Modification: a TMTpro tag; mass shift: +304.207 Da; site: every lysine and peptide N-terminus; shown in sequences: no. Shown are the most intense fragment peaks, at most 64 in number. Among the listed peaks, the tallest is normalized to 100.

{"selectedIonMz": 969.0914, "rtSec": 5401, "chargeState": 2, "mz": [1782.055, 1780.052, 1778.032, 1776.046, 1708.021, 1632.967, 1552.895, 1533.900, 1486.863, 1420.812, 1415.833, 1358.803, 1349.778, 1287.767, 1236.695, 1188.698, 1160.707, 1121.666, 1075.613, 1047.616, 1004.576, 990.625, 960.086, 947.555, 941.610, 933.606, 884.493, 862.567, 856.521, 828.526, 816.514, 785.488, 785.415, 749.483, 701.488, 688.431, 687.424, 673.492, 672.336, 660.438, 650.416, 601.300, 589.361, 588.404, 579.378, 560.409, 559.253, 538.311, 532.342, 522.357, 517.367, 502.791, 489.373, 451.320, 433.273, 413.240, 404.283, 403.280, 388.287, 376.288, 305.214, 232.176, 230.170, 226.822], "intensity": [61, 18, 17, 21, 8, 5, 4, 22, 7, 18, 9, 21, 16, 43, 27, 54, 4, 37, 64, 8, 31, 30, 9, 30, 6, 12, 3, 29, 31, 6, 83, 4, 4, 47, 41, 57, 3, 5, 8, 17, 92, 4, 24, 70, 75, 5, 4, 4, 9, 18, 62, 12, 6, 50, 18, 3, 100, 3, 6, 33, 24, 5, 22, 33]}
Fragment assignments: cleaved tag (305.21), a1 (376.29), b1 (404.28), internal LALD (413.24), y1 (451.32), a2 (489.37), b2 (517.37), y2 (522.36), a3 (560.41), y3 (579.38), b3 (588.40), y4 (650.42), a4 (673.49), b4 (701.49), y5 (749.48), b5 (816.51), y6 (862.57), y7 (933.61), b6 (947.56), prec-H2O++ (960.09), y8 (990.63), b7 (1004.58), a8 (1047.62), b8 (1075.61), y9 (1121.67), a9 (1160.71), b9 (1188.70), y10 (1236.70), b10 (1287.77), y11 (1349.78), b11 (1358.80), b12 (1415.83), y12 (1420.81), b13 (1486.86), y13 (1533.90)
Shortlist:
- VLALDMGALVAGAK - almost certain, 99%
Mass error: +0.3 ppm; Intensity explained: 74%; Stretches of unproven order: none

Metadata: The digest was prepared with trypsin. The instrument in this experiment was Orbitrap Fusion Lumos.